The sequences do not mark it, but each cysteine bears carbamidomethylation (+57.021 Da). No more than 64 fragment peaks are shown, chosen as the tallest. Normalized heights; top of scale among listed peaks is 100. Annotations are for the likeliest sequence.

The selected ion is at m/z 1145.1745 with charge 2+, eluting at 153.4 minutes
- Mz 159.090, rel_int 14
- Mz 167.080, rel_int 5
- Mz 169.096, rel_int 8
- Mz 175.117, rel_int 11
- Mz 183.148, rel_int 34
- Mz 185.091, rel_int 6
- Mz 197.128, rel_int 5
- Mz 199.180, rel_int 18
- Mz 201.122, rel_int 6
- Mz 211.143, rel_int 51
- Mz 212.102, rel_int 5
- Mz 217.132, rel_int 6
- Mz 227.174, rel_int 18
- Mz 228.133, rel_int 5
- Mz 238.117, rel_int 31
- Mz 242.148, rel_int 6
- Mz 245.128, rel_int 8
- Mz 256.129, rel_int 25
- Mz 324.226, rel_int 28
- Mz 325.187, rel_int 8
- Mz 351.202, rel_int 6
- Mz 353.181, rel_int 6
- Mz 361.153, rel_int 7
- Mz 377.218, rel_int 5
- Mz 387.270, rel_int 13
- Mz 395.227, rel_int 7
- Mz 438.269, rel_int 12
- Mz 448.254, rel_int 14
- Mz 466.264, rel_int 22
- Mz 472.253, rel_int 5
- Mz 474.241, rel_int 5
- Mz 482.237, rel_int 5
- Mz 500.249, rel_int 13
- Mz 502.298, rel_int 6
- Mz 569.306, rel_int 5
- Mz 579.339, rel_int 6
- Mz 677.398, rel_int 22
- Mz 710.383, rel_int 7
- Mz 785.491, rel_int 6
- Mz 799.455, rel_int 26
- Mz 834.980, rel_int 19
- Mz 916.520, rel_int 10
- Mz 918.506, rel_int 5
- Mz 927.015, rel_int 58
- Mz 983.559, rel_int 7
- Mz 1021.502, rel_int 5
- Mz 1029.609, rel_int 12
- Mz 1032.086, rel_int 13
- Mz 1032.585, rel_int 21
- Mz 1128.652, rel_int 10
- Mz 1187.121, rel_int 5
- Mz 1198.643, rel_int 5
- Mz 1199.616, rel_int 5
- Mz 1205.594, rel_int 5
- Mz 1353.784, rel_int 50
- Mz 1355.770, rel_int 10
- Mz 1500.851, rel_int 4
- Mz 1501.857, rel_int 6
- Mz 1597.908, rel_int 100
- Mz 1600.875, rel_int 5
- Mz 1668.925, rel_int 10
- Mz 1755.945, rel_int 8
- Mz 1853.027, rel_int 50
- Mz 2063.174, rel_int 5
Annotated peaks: 175.12 = y1 | 387.27 = y3 | 502.30 = y4 | 785.49 = y7 | 916.52 = y8 | 1029.61 = y9 | 1353.78 = y12 | 677.40 = y12^2 | 1500.85 = y13 | 1597.91 = y14 | 799.46 = y14^2 | 834.98 = y15^2 | 1853.03 = y17 | 927.02 = y17^2 | 983.56 = y18^2 | 2063.17 = y19 | 1032.09 = y19^2 | 227.17 = b2 | 324.23 = b3 | 918.51 = y17-17^2 | 199.18 = a2 | 167.08 = internal PS-18 | 169.10 = internal AP | 183.15 = internal IP-28 | 185.09 = internal PS | 211.14 = internal IP | 217.13 = internal PF-28 | 228.13 = internal QV | 238.12 = internal PSA-18 | 245.13 = internal PF | 256.13 = internal PSA | 325.19 = internal PQV | 353.18 = internal PSAP | 395.23 = internal PLPS | 438.27 = internal PQVI | 466.26 = internal PLPSA | 472.25 = internal FPQV | 500.25 = internal PSAPF | 569.31 = internal PFPQV | 1032.59 = y19^2+i | 1501.86 = y13+i
Possible sequences:
1) LIPLPSAPFPQVIMALVDVLR: very high
Molecular formula: C109H181N25O26S
Calculated mass: 2288.3330 Da
Precursor error: +0.6 ppm
Explained intensity: 83%
Bond coverage: 13 of 20
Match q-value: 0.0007
Protein: Speckle targeted PIP5K1A-regulated poly(A) polymerase (Tut1, Q8R3F9)
Location: 611-631
Protein's organism: Mus musculus
Observed mass: 2288.334 Da

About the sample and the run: The sample under study is from Mus musculus. Experimental condition: strain: Neuro2a; material: cells; genotype: Pdzd8-V5-TurboID knock-in; treatment: biotin; dose: 50 µM; time: 30 min; medium: DMEM complete; extract: streptavidin-enriched biotinylated peptides. Cleavage enzyme: trypsin. Measurements were performed with Q Exactive as the instrument.